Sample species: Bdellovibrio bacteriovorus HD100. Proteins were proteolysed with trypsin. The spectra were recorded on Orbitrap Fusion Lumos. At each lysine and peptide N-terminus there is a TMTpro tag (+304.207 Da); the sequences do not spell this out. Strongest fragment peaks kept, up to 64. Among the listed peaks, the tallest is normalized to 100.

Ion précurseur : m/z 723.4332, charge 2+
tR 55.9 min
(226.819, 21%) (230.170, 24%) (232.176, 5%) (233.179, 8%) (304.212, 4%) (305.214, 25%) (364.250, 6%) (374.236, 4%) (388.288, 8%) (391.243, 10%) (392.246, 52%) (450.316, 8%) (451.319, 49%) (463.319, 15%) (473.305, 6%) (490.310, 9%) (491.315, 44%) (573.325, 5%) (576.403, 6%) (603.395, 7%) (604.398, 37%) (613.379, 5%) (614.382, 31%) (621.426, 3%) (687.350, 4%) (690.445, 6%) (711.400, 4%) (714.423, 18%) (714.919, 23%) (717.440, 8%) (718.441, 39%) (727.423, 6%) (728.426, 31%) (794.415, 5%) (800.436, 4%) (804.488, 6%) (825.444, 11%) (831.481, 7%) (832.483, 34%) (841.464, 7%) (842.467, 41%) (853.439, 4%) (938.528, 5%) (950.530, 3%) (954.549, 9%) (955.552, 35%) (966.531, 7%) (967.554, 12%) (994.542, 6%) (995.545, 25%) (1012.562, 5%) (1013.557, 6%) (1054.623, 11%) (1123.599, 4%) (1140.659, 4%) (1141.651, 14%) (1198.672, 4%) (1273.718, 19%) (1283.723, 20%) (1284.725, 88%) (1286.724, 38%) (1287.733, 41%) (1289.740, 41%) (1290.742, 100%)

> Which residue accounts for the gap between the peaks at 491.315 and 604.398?
They sit 113.083 apart, and that matches leucine or isoleucine (L/I) (residue mass 113.084).

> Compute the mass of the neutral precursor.
Using (m/z − 1.00728) × 2, the mass is 1444.852 Da.

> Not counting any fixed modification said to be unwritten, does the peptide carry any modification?
The answer is no.

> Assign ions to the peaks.
451.319 y1 | 614.382 y2 | 728.426 y3 | 842.467 y4 | 955.552 y5 | 1054.623 y6 | 392.246 b1 | 491.315 b2 | 604.398 b3 | 718.441 b4 | 832.483 b5 | 995.545 b6 | 711.400 y3-NH3 | 825.444 y4-NH3 | 938.528 y5-NH3 | 473.305 b2-H2O | 364.250 a1 | 463.319 a2 | 576.403 a3 | 690.445 a4 | 804.488 a5 | 967.554 a6 | 714.423 parent-H2O^2+ | 714.919 parent-NH3^2+ | 305.214 intact tag

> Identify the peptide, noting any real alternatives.
SVLNNYK (firm, 99%)

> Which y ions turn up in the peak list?
y1, y2, y3, y4, y5 and y6.

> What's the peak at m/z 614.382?
m/z 614.382 is y2: the last 2 residues (YK), charge 1+.